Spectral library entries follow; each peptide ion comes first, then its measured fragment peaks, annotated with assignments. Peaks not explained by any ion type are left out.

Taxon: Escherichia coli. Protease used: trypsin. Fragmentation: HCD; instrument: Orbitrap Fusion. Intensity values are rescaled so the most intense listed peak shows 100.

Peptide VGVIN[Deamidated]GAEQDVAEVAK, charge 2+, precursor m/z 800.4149
147.11 12 y1
157.10 16 b2
173.06 3 N[Deamidated]G internal
185.16 15 VI-CO internal
200.14 5 y2-H2O
201.09 4 AE internal
201.12 4 y2-NH3
213.16 4 VI internal
216.10 3 QD-CO internal
218.15 18 y2
228.17 4 a3
229.12 4 IN[Deamidated] internal
244.09 6 QD internal
256.17 100 b3
270.18 7 GVI internal
286.14 4 IN[Deamidated]G internal
300.16 3 VAE internal
317.22 13 y3
341.25 20 a4
355.12 5 EQD-H2O internal
369.25 8 b4
371.19 3 AEVA internal
373.13 6 EQD internal
385.21 3 GVIN[Deamidated] internal
428.25 3 y4-H2O
446.26 10 y4
517.30 18 y5
616.29 3 y12++
616.37 11 y6
672.84 15 y13++
731.39 9 y7
842.42 3 y8-NH3
859.45 11 y8
966.44 4 b10-H2O
988.49 12 y9
1059.53 8 y10
1116.55 13 y11
1213.56 4 y12-H2O
1231.58 69 y12
1344.66 10 y13
1345.66 11 y13 isotope
ID confidence: secure

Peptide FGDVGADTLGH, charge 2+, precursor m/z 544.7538
110.07 12 imm H
120.08 98 imm F
156.08 29 y1
177.10 11 a2
205.10 25 b2
213.10 39 y2
272.12 5 GDV internal
320.12 100 b3
326.18 8 y3
391.20 32 a4
419.19 5 b4
427.23 11 y4
542.26 9 y5
595.28 4 y6-H2O
613.29 11 y6
652.30 5 y7-H2O
670.31 72 y7
769.38 14 y8
884.41 12 y9
941.43 14 y10
ID confidence: secure

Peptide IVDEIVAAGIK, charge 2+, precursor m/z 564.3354
129.10 8 y1-H2O
130.09 3 y1-NH3
147.11 7 y1
185.16 100 a2
213.16 37 b2
242.15 3 VAA internal
313.18 4 AAGI internal
317.22 9 y3
328.19 14 b3
344.14 3 VDE internal
358.16 6 DEI internal
388.26 7 y4
429.23 4 a4
457.23 9 b4
459.29 12 y5
558.36 18 y6
671.44 11 y7
800.49 8 y8
915.51 75 y9
1014.58 12 y10
ID confidence: secure